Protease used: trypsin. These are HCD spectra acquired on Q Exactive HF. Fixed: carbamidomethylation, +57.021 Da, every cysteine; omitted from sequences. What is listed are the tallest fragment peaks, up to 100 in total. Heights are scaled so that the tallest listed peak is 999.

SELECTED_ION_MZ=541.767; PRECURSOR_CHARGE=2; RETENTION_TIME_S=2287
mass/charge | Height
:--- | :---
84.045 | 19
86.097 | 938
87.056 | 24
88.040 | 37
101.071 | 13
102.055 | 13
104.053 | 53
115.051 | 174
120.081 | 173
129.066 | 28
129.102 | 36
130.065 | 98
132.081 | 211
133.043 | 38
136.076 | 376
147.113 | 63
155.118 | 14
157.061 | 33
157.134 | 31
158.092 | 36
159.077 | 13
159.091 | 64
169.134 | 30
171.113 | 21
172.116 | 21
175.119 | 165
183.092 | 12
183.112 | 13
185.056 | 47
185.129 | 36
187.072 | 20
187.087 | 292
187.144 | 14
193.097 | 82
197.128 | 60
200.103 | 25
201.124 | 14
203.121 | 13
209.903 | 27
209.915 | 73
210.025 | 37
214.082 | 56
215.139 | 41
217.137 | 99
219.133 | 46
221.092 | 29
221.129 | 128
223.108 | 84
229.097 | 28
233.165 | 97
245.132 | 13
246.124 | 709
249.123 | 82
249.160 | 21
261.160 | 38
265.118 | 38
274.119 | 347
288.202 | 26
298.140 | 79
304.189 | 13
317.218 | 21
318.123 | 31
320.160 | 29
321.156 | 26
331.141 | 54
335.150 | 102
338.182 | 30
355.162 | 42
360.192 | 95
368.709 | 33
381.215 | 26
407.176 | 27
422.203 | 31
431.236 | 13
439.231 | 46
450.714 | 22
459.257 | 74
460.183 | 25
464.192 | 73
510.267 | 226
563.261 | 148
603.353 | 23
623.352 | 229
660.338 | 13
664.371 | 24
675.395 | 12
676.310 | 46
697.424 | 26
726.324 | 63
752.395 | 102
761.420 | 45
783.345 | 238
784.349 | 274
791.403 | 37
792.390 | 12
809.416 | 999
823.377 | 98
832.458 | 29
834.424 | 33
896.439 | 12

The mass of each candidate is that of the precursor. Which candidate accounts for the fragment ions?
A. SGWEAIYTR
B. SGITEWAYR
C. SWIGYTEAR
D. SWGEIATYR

The answer is D. Matching b and y ions: 6 for A, 2 for B, 4 for C and 10 for D.

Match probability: 99%
Fragment ions:
Imm-E-H2O	84.045
Imm-L/I	86.097
Imm-E	102.055
Imm-Y	136.076
IA-CO internal	157.134
y1-NH3	158.092
GE-CO internal	159.077
Imm-W	159.091
y1	175.119
IA internal	185.129
GE internal	187.072
a2	246.124
TY internal	265.118
b2	274.119
y2-NH3	321.156
b3	331.141
y2	338.182
y3-NH3	422.203
y3	439.231
b4	460.183
y4	510.267
y5	623.352
y6	752.395
y7-H2O	791.403
y7-NH3	792.390
y7	809.416